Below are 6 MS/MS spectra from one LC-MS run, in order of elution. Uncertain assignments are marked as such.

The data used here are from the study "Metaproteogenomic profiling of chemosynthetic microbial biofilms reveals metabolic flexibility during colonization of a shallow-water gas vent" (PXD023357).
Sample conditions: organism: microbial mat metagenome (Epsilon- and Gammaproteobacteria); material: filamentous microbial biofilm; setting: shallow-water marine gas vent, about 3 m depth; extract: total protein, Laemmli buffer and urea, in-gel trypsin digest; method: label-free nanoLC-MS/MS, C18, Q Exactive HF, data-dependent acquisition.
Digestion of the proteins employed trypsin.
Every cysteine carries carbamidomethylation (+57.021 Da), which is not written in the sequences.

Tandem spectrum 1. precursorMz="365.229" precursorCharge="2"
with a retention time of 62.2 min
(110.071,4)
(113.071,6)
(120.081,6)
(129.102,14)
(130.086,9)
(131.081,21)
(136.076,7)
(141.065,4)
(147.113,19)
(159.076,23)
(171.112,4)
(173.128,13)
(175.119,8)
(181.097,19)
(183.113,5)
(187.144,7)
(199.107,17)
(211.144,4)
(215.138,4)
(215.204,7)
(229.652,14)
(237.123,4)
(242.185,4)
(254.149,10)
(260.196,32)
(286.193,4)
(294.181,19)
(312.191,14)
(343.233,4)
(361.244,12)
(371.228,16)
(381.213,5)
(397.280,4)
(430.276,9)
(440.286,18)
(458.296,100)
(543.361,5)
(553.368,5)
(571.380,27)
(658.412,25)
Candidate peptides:
1) ASLPTIK (95%)
Modified residues: none; Elemental formula: C33H60N8O10; Stretches of unproven order: none
Fragment annotation: [(458.296, "y4"), (260.196, "y2"), (571.380, "y5"), (658.412, "y6"), (159.076, "b2"), (131.081, "a2"), (147.113, "y1"), (181.097, "PT-H2O internal"), (294.181, "LPT-H2O internal"), (440.286, "y4-H2O"), (199.107, "PT internal"), (229.652, "y4²⁺"), (312.191, "LPT internal"), (129.102, "y1-H2O"), (361.244, "y3"), (254.149, "b3-H2O"), (130.086, "y1-NH3"), (187.144, "TI-CO internal"), (553.368, "y5-H2O"), (141.065, "b2-H2O"), (211.144, "LP internal"), (343.233, "y3-H2O"), (286.193, "y5²⁺"), (215.138, "TI internal"), (171.112, "PT-CO internal"), (242.185, "y2-H2O")]

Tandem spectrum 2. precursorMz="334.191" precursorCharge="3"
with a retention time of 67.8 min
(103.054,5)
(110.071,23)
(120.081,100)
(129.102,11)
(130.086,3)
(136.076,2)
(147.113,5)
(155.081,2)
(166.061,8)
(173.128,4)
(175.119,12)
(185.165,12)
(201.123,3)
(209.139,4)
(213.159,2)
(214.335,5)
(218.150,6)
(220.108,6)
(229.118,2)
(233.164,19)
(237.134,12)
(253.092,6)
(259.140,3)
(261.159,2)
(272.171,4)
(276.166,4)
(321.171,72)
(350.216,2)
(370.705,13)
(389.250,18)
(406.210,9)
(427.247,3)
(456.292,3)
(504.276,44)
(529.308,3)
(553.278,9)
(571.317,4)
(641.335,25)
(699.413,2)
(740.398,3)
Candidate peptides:
1) FIVHDLTR (98%)
Modified residues: none; Elemental formula: C46H73N13O12; Stretches of unproven order: none
Fragment annotation: [(120.081, "F immonium"), (321.171, "y5²⁺"), (504.276, "y4"), (641.335, "y5"), (110.071, "H immonium"), (233.164, "a2"), (389.250, "y3"), (370.705, "y6²⁺"), (175.119, "y1"), (185.165, "IV-CO internal"), (237.134, "VH internal"), (253.092, "HD internal"), (209.139, "VH-CO internal"), (276.166, "y2"), (201.123, "DL-CO internal"), (740.398, "y6"), (259.140, "y2-NH3"), (427.247, "y7²⁺"), (213.159, "IV internal"), (350.216, "IVH internal"), (261.159, "b2"), (229.118, "DL internal")]

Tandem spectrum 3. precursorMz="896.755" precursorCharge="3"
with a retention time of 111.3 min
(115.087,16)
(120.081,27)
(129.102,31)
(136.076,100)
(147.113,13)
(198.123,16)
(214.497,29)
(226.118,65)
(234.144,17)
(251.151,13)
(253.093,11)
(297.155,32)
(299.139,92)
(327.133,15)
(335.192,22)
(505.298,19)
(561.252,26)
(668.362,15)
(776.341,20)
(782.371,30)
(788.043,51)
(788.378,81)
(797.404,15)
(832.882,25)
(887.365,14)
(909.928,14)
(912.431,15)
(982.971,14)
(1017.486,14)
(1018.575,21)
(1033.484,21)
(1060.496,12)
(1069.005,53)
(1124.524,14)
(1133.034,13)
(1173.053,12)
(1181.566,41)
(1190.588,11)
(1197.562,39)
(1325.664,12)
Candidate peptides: unknown

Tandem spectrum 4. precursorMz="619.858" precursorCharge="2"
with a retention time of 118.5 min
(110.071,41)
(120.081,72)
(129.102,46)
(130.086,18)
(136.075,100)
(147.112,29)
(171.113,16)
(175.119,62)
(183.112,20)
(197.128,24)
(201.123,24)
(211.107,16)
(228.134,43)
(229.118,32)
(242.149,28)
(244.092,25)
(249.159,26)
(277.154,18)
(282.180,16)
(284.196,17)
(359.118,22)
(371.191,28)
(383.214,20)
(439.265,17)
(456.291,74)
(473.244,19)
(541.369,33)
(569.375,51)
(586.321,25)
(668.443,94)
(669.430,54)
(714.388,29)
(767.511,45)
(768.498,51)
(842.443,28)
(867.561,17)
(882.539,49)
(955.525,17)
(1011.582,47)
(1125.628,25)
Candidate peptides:
1) INEDVVIPLAR (99%)
Modified residues: none; Elemental formula: C55H95N15O17; Stretches of unproven order: P8-A10
Fragment annotation: [(668.443, "y6"), (456.291, "y4"), (175.119, "y1"), (569.375, "y5"), (882.539, "y8"), (1011.582, "y9"), (767.511, "y7"), (228.134, "b2"), (1125.628, "y10"), (359.118, "NED internal"), (439.265, "y4-NH3"), (211.107, "b2-NH3"), (282.180, "PLA internal")]

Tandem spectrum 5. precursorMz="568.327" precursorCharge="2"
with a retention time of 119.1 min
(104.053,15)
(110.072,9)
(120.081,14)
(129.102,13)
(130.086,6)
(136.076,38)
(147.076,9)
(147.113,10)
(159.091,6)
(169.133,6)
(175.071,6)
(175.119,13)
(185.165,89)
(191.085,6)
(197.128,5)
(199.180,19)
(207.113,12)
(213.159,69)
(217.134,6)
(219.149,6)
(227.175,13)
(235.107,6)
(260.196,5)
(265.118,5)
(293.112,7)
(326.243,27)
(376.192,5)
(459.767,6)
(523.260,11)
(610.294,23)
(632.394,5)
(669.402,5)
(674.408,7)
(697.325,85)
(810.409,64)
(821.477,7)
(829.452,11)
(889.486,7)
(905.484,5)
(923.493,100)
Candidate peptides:
1) VILLSSFSNR (99%)
Modified residues: none; Elemental formula: C51H86N14O15; Stretches of unproven order: V1-I2, S8-N9
Fragment annotation: [(923.493, "y8"), (185.165, "a2"), (697.325, "y6"), (213.159, "b2"), (810.409, "y7"), (326.243, "b3"), (610.294, "y5"), (199.180, "IL-CO internal"), (120.081, "F immonium"), (175.119, "y1"), (227.175, "IL internal"), (207.113, "SF-CO internal"), (523.260, "y4"), (147.076, "SS-CO internal"), (235.107, "SF internal"), (175.071, "SS internal"), (376.192, "y3"), (905.484, "y8-H2O")]

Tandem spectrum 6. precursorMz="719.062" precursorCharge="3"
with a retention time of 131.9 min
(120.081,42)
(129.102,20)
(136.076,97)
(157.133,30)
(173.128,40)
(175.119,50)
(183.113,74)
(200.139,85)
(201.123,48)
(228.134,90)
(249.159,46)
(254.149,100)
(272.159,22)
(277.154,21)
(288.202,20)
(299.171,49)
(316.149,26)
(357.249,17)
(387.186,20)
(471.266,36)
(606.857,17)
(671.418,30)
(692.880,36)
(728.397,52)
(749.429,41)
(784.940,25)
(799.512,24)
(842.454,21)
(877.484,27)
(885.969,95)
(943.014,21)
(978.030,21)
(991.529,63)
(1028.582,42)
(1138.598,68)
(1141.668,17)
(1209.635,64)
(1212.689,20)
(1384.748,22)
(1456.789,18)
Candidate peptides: unidentified